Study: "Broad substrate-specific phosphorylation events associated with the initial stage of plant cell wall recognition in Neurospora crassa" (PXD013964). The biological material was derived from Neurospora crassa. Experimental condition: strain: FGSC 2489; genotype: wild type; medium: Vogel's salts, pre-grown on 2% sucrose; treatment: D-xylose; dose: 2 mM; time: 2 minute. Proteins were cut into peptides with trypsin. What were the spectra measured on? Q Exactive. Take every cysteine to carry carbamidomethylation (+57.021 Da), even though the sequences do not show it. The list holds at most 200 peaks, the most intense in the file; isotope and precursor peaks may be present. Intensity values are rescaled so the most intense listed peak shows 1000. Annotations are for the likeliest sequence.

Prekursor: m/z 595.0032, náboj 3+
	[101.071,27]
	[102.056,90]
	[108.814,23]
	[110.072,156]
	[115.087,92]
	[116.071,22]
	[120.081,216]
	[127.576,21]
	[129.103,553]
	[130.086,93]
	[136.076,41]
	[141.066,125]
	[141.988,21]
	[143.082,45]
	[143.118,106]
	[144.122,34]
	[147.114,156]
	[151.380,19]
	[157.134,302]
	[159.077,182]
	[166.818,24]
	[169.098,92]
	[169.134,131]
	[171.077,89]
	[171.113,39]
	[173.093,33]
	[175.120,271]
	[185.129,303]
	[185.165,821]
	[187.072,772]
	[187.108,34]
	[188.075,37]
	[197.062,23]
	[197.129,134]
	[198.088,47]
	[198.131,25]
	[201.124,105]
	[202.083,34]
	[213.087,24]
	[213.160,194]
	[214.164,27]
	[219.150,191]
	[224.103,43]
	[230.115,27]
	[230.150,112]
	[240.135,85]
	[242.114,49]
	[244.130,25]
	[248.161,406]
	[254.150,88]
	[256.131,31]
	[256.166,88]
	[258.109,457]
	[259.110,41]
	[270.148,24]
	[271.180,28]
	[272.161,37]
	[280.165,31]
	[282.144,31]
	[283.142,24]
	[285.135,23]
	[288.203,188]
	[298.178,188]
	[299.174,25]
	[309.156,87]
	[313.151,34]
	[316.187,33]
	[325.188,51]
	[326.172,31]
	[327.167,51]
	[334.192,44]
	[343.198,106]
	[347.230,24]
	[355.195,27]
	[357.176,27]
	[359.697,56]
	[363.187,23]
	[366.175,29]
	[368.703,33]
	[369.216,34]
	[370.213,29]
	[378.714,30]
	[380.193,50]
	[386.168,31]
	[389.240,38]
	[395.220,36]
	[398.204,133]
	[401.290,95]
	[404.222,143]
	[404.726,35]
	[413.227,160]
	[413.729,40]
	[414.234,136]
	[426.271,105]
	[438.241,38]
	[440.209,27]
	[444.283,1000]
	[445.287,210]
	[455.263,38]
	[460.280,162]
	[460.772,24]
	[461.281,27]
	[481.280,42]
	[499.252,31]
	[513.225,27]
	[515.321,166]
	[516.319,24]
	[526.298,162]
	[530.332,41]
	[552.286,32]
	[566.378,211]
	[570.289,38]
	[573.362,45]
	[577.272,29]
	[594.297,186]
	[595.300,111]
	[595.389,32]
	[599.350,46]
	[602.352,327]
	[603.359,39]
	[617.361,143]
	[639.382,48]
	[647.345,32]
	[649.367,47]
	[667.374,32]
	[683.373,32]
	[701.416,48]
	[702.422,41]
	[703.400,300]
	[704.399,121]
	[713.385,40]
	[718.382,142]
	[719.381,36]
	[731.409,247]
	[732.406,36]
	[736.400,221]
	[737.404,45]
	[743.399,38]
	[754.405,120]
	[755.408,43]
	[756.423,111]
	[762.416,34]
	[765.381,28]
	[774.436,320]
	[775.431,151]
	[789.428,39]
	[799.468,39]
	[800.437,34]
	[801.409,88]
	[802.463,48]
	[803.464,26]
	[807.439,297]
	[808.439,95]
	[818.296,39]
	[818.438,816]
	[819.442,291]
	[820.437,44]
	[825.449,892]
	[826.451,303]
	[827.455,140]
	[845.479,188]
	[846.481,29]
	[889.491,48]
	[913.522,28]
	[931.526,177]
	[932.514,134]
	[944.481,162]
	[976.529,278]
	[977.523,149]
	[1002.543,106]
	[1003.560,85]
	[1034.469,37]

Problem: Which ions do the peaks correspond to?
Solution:
- 444.28: y4
- 825.45: b9
- 187.07: b2
- 129.10: y1-H2O
- 248.16: y2
- 602.35: y6
- 774.44: y8
- 185.13: internal-AL
- 826.45: b9+i
- 157.13: internal-AL-CO
- 703.40: y7
- 807.44: b9-H2O
- 736.40: b8-H2O
- 445.29: y4+i
- 298.18: internal-PVT
- 845.48: y9
- 159.08: a2
- 515.32: y5
- 413.23: b9²⁺
- 147.11: y1
- 404.22: b9-H2O²⁺
- 827.46: b9+2i
- 197.13: internal-PV
- 398.20: internal-PAASA
- 169.13: internal-PV-CO
- 704.40: y7+i
- 754.41: b8
- 230.15: y2-H2O
- 756.42: y8-H2O
- 343.20: y7-H2O²⁺
- 143.12: internal-GI-CO
- 201.12: internal-VT
- 426.27: y4-H2O
- 808.44: b9-H2O+i
- 130.09: y1-NH3
- 115.09: internal-AA-CO
- 169.10: internal-PA
- 102.06: a1
- 256.17: internal-ALA
- 254.15: b5-H2O²⁺
- 240.14: internal-PAA
- 327.17: internal-PAAS
- 325.19: b7-H2O²⁺
- 639.38: a7
- 649.37: b7-H2O
- 737.40: b8-H2O+i
- 143.08: internal-AA
- 334.19: b7²⁺
- 755.41: b8+i
- 413.73: b9²⁺+i
- 171.11: internal-GI
- 603.36: y6+i
- 188.08: b2+i
- 272.16: a3
- 404.73: b9-H2O²⁺+i
- 369.22: internal-APVT
- 173.09: internal-AT
- 368.70: b8-H2O²⁺
- 667.37: b7
- 282.14: b3-H2O
- 256.13: internal-SAP
- 280.17: internal-PVT-H2O
- 378.71: y8-H2O²⁺
- 846.48: y9+i
- 357.18: internal-TSAP
- 230.12: internal-AAS
- 244.13: internal-AAT
- 198.13: internal-PV+i
- 347.23: y3
- 116.07: y2-NH3²⁺

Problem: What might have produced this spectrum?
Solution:
1. EGIKPAASALAATSAPVTK (very high)